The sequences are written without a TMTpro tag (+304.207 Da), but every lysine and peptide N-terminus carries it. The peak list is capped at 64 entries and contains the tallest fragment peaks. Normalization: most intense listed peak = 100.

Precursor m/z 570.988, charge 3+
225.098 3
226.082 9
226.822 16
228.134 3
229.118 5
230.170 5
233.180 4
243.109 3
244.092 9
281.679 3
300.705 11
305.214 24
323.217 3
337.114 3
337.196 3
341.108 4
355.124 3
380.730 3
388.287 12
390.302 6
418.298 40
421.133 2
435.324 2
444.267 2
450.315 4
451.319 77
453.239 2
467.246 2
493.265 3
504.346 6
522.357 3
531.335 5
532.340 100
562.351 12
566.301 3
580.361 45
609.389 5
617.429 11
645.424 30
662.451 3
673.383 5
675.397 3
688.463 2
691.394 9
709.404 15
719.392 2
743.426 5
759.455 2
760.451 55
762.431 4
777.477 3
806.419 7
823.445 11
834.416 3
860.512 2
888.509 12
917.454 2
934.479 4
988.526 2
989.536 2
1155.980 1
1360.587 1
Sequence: LNLDQNEEK
ID confidence: very strong
Mods: only the fixed ones
Theoretical neutral mass: 1709.9445 Da
Matched intensity: 77%
Backbone bonds with an ion: 8 of 8
Taxon: Bdellovibrio bacteriovorus
Observed mass: 1709.942 Da
Fragment annotation:
y1	451.32
y2	580.36
y3	709.40
y4	823.45
b1	418.30
b2	532.34
b3	645.42
b4	760.45
b5	888.51
y2-H2O	562.35
y2-H2O^2	281.68
y3-H2O	691.39
y4-NH3	806.42
y5-NH3	934.48
y5-H2O^2	467.25
b4-NH3	743.43
a1	390.30
a2	504.35
a3	617.43
a5	860.51
internal-NL	228.13
internal-LD	229.12
internal-QN	243.11
internal-DQ	244.09
intact tag	305.21

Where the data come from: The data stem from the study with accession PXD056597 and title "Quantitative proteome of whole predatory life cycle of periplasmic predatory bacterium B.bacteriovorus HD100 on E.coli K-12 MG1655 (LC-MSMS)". In terms of species, the sample is from Bdellovibrio bacteriovorus HD100. The sample: strain: HD100 and K-12 MG1655; material: cell pellet; genotype: wild type; medium: Ca/HEPES buffer. Digestion enzyme: trypsin. Instrument = Orbitrap Fusion Lumos.